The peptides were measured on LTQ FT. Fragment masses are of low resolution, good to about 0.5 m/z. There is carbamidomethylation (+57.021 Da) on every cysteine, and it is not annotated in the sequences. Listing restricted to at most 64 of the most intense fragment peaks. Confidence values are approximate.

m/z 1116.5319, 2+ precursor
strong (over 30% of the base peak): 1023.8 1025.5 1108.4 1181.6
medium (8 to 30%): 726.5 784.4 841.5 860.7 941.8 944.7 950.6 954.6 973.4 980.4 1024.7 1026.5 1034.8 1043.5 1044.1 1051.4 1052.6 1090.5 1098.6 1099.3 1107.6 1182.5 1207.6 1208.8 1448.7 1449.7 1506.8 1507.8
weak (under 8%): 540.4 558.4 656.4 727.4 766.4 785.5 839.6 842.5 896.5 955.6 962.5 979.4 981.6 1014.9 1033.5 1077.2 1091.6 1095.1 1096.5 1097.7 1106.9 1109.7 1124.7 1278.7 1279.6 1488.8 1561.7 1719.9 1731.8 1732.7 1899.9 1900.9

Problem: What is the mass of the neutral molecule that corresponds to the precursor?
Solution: First m/z − 1.00728, then × 2: 2231.049 Da.

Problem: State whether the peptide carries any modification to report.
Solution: Affirmative: oxidation on P9, oxidation on P15, oxidation on P17 and oxidation on P18.

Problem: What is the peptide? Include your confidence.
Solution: GETGPAGRP(ox)GEVGPP(ox)GP(ox)P(ox)GPAGEK
Estimated confidence: 0.90
Alternative assignments: GETGPAGRP(ox)GEVGPP(ox)GP(ox)PGP(ox)AGEK, 0.05

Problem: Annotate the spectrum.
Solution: 540.4: y_6-H2O; 558.4: y_6; 726.5: b_8; 727.4: b_8 isotope; 766.4: y_8-H2O; 784.4: y_8; 785.5: y_8 isotope; 839.6: b_9; 841.5: y_9; 842.5: y_9 isotope; 860.7: y_18++; 896.5: b_10; 944.7: y_20++; 950.6: b_21++; 954.6: y_10; 955.6: y_10 isotope; 1023.8: y_22++; 1025.5: b_11; 1026.5: b_11 isotope; 1033.5: y_11-H2O; 1043.5: b_23++; 1051.4: y_11; 1052.6: y_11 isotope; 1090.5: y_12-H2O; 1096.5: a_12; 1124.7: b_12; 1181.6: b_13; 1182.5: b_13 isotope; 1207.6: y_13; 1208.8: y_13 isotope; 1278.7: b_14; 1279.6: b_14 isotope; 1448.7: b_16; 1449.7: b_16 isotope; 1488.8: y_16-H2O; 1506.8: y_16; 1507.8: y_16 isotope; 1561.7: b_17; 1719.9: y_18; 1731.8: b_19; 1732.7: b_19 isotope; 1899.9: b_21; 1900.9: b_21 isotope

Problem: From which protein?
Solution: Collagen alpha-1(I) chain (COL1A1, P02452), residues 911 to 934.